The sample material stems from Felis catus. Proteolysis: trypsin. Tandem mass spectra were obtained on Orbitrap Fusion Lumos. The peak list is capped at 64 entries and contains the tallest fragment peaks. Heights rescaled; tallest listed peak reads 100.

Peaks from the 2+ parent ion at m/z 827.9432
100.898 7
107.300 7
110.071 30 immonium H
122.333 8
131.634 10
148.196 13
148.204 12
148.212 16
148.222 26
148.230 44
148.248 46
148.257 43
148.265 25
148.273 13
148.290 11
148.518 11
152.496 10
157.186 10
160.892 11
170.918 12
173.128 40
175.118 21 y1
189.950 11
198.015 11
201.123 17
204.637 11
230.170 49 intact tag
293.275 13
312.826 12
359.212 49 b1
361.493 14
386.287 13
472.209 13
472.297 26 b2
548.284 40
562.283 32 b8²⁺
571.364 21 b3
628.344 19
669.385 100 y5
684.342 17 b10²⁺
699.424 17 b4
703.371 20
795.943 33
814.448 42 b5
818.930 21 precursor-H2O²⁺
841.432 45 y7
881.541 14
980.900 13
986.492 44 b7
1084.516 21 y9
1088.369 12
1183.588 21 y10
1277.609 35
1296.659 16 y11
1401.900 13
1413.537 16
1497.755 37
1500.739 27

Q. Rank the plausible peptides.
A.
1. (tmt)-EIVQDGDHMIIR, probability 0.99

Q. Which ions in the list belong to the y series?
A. y1, y5, y7, y9, y10 and y11.

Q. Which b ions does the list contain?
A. b1, b2, b3, b4, b5, b7, b8 and b10.